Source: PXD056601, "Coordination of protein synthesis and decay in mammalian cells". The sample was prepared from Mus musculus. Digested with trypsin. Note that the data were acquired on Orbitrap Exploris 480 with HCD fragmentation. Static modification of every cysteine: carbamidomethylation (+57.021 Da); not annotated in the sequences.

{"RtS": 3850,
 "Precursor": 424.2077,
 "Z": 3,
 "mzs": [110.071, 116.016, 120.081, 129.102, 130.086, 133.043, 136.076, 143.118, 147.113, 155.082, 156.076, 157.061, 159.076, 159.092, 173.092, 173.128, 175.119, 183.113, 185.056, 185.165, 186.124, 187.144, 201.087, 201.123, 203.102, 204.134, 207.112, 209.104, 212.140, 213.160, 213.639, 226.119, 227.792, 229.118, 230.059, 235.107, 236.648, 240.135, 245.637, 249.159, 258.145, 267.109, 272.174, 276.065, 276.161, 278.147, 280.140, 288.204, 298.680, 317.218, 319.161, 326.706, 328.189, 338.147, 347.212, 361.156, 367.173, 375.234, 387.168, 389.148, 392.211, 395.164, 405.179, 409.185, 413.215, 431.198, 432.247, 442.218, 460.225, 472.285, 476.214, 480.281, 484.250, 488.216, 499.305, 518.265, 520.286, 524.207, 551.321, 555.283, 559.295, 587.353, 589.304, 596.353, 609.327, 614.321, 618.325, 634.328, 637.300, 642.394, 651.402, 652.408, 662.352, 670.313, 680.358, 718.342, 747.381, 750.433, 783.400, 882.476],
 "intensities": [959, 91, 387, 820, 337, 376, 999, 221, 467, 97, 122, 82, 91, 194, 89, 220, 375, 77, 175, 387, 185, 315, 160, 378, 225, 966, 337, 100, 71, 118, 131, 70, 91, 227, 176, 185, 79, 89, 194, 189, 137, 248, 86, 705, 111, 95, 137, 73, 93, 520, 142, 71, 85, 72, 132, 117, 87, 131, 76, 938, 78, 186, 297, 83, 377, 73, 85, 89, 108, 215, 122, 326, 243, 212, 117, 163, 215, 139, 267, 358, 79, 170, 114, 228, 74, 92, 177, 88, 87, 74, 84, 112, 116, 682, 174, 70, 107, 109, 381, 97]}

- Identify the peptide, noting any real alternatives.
  CDLVLDAAHEK
Confidence: 0.99

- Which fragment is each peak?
  immonium H	110.07
y1-H2O	129.10
y1-NH3	130.09
a1	133.04
y1	147.11
y3++	207.11
y2-H2O	258.15
b2	276.07
y5++	278.15
internal-AAH	280.14
internal-DLV	328.19
internal-AHE	338.15
a3	361.16
b3	389.15
internal-DAAH	395.16
internal-AAHE	409.19
y3	413.22
a4	460.23
y4	484.25
b4	488.22
y5	555.28
y6	670.31
y7	783.40
y8	882.48
Likely interfering peptide: M[+15.9949]KEIAEAYLGK (3+, m/z 423.56): y2 204.13, y3 317.22, b3 405.18, y4 480.28, b4 518.27, y5 551.32, b5 589.30, y6 680.36, b6 718.34